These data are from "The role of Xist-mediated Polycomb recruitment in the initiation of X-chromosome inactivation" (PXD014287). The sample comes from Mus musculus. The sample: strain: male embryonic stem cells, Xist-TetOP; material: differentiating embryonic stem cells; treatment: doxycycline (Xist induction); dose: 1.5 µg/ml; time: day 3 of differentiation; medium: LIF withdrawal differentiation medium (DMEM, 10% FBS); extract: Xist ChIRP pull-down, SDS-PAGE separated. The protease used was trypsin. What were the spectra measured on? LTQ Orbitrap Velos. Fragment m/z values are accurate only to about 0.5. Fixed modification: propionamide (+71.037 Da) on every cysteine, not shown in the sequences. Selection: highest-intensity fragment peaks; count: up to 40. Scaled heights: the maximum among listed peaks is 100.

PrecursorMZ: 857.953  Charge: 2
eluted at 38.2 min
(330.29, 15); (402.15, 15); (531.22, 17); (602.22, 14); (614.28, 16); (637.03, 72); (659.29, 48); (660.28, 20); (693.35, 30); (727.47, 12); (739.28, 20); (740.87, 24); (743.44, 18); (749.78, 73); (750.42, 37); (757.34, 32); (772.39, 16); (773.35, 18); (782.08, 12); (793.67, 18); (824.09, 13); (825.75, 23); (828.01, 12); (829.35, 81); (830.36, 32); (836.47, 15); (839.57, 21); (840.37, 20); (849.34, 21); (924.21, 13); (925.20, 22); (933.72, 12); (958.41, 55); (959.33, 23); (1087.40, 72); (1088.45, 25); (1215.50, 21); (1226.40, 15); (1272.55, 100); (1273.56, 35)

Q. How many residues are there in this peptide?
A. A total of 16 residues.

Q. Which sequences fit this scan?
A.
#1 TDIIGKEEGLGAENLR | 0.99

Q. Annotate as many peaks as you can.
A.
402.15,y3+
531.22,y4+
602.22,y5+
659.29,y6+
772.39,y7+
829.35,y8+
958.41,y9+
1087.40,y10+
1215.50,y11+
1272.55,y12+
637.03,y12++
693.35,y13++
749.78,y14++
757.34,b7+
740.87,y14-H2O++
739.28,b7-H2O+
660.28,y6+ M+1
830.36,y8+ M+1
959.33,y9+ M+1
1088.45,y10+ M+1
1273.56,y12+ M+1

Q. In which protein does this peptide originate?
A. Acetyl-CoA carboxylase 1 (Acaca, Q5SWU9), residues 1782 to 1797.